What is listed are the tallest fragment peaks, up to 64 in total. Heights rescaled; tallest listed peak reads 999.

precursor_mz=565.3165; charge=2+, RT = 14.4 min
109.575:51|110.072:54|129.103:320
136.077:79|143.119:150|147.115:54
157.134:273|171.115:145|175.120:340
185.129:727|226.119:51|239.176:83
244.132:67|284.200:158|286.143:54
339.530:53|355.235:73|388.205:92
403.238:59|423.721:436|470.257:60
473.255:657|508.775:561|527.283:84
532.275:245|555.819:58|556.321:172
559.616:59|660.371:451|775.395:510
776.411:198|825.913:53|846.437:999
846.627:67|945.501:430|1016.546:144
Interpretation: LAVADKEIDR
Est. probability: 99%
Theoretical neutral mass: 1128.6139 Da | Matched intensity: 82% | Bonds covered: 8 of 9 | Protein: HlyD family secretion protein (C3Y92_01720, A0A4P6HHR7) | Precursor neutral mass: 1128.618 Da | Order not fixed by the main ion series: I8-D9
Peak labels: 143.119 -> int AV-CO, 157.134 -> a2, 171.115 -> int AV, 175.120 -> y1, 185.129 -> b2, 244.132 -> int DK, 284.200 -> b3, 286.143 -> int VAD, 355.235 -> b4, 388.205 -> y6²⁺, 403.238 -> y3, 423.721 -> y7²⁺, 470.257 -> b5, 473.255 -> y8²⁺, 508.775 -> y9²⁺, 532.275 -> y4, 660.371 -> y5, 775.395 -> y6, 846.437 -> y7, 945.501 -> y8, 1016.546 -> y9

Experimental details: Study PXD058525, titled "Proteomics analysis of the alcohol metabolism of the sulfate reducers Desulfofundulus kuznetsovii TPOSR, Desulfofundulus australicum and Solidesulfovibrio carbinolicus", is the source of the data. The sample: material: cells; genotype: wild type; treatment: electron donor: methanol; dose: 20 mM; medium: sulfate basal medium with cobalt and vitamin B12; time: mid-exponential phase. Peptides were generated by digestion with trypsin. The instrument was Orbitrap Exploris 480, and the fragmentation method was HCD.